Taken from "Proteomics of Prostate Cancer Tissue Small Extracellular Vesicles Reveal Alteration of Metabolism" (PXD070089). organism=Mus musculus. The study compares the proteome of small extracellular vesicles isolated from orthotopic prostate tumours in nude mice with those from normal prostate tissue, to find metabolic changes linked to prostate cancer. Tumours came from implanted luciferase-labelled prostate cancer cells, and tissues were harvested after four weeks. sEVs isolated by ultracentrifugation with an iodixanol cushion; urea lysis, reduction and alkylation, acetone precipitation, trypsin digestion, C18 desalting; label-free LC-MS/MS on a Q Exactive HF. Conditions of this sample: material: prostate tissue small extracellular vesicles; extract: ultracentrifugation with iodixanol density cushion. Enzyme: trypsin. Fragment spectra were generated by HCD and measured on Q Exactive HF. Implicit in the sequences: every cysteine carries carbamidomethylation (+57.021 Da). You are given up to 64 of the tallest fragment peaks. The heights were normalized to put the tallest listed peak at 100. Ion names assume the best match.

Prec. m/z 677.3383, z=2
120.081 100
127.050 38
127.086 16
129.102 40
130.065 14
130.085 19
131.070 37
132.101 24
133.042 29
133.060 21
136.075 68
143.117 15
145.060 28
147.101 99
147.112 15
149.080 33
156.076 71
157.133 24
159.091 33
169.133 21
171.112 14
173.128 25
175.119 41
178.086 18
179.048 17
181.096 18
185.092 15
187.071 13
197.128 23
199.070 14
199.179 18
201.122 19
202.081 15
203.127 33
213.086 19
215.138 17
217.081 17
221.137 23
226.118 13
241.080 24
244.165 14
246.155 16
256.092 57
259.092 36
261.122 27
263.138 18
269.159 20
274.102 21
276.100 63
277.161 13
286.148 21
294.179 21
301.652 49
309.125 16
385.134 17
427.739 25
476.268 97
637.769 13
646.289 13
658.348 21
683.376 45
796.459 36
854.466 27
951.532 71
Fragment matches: F immonium = 120.081, y8++ = 476.268, y8 = 951.532, y1 = 156.076, b3-H2O = 256.092, int. PPVFLE = 683.376, b2-H2O = 127.050, b2 = 145.060, y7 = 854.466, y7++ = 427.739, y5 = 658.348, int. PPV = 294.179, b3 = 274.102, y2 = 269.159, b4-H2O = 385.134
Putative IDs:
#1 GSEEPPVFLEIH | 0.99
Calculated mass: 1352.6612 Da; Bond coverage: 7 of 11; Protein match: Cytosol aminopeptidase (Lap3, Q9CPY7); Protein positions: 254-265; Measured neutral mass: 1352.662 Da; Specificity: one end was not made by the enzyme; Order not fixed by the main ion series: G1-S2, P6-V7, F8-E10